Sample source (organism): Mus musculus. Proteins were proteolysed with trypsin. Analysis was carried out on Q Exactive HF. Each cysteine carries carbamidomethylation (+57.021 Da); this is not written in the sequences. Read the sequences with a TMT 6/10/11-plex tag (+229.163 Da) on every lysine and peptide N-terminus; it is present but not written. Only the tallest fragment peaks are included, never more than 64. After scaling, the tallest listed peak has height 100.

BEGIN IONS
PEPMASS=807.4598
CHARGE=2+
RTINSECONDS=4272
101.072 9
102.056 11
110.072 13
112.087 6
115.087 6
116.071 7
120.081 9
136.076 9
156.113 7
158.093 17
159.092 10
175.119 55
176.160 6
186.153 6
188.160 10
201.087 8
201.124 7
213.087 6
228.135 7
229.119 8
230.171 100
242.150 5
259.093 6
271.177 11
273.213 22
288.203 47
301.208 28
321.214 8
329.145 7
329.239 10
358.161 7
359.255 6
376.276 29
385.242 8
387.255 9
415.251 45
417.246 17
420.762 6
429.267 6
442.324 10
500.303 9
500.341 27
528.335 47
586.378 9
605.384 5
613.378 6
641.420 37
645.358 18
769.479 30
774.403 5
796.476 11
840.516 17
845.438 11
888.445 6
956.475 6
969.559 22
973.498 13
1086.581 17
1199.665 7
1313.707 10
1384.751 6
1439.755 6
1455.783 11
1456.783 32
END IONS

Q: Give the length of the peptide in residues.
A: 12 residues.

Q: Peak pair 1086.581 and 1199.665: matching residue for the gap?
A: With a residue mass of 113.084, leucine or isoleucine (L/I) matches the gap of 113.084.

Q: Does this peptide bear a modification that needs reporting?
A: No reportable modification.

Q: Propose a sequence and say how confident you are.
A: ANLLQAEVEELR [firm]

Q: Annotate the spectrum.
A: 101.072 (Imm-Q), 102.056 (Imm-E), 112.087 (Imm-R-17), 158.093 (y1-17), 175.119 (y1), 201.087 (internal AE), 201.124 (internal EV-28), 228.135 (internal NL), 229.119 (internal EV), 230.171 (cleaved tag), 242.150 (internal LQ), 259.093 (internal EE), 271.177 (y2-17), 273.213 (a1), 288.203 (y2), 301.208 (b1), 329.145 (internal QAE), 358.161 (internal EVE), 387.255 (a2), 415.251 (b2), 417.246 (y3), 500.341 (a3), 528.335 (b3), 641.420 (b4), 645.358 (y5), 769.479 (b5), 774.403 (y6), 840.516 (b6), 845.438 (y7), 956.475 (y8-17), 969.559 (b7), 973.498 (y8), 1086.581 (y9), 1199.665 (y10), 1313.707 (y11)

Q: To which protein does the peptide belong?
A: Myosin-3 (Myh3, P13541), residues 1679 to 1690.

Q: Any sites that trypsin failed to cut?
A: Count: 0.